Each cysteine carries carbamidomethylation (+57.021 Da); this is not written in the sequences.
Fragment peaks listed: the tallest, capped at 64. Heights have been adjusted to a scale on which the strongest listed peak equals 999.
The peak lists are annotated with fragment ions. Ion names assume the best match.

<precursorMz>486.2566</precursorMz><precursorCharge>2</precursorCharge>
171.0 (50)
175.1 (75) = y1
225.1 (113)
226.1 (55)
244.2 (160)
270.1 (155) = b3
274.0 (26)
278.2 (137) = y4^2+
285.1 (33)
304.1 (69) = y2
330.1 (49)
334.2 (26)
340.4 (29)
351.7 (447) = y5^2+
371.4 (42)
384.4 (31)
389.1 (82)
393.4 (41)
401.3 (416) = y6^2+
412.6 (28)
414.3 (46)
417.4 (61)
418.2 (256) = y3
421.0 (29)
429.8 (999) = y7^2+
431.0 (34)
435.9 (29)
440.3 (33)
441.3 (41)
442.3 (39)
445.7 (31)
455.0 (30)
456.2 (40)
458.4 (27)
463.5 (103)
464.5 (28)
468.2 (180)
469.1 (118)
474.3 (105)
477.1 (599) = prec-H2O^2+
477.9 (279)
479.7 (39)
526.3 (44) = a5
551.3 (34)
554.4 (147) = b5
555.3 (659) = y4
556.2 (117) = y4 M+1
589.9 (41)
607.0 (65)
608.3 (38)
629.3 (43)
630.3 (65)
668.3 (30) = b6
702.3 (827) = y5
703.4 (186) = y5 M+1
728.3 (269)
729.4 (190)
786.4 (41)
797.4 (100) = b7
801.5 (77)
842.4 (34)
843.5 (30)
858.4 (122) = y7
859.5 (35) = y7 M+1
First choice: IGVFHNER (confidence 99%)
Modified residues: none
Chemical formula: C43H66N14O12
Calculated mass: 970.4985 Da
Explained intensity: 64%
Bond coverage: 7 of 7
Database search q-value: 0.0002
Neutral mass: 970.499 Da
Residues the ladder does not order: none

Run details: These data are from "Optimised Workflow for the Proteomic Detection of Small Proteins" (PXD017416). The sample is from Bacillus subtilis subsp. subtilis str. 168. Recorded for this sample: strain: 168 trp+; material: cells; extract: trypsin digest; method: LTQ Orbitrap Elite, CID. The proteins had been digested by trypsin. These are CID spectra. Expect fragment mass errors of up to 0.5 m/z.